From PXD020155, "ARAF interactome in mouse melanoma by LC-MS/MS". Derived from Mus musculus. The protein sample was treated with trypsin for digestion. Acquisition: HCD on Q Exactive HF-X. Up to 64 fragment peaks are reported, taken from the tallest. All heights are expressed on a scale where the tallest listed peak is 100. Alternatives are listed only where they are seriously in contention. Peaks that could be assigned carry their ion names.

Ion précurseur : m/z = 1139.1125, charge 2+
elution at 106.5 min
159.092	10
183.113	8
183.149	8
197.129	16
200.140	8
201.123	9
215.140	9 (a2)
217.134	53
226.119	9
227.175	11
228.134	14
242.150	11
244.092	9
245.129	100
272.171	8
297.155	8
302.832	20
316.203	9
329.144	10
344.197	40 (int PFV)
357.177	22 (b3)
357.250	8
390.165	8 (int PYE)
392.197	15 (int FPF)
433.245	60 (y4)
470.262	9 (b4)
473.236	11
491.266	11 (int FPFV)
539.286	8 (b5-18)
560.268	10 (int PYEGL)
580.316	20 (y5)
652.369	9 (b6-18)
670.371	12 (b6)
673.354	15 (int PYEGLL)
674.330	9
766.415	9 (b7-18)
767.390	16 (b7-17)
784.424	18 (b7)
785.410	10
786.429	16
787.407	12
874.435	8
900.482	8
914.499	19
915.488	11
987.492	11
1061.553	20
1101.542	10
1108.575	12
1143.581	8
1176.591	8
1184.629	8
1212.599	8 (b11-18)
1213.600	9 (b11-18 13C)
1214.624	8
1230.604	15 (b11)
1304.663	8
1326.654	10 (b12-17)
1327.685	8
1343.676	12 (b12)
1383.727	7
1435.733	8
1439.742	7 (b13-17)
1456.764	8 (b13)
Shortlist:
1) LENLSLNPYEGLLLQFPFVA - 0.90
Mods: none
Intensity explained: 40%
Bonds covered: 9 of 19
Protein: Amino acid transporter heavy chain SLC3A2 (Slc3a2, P10852)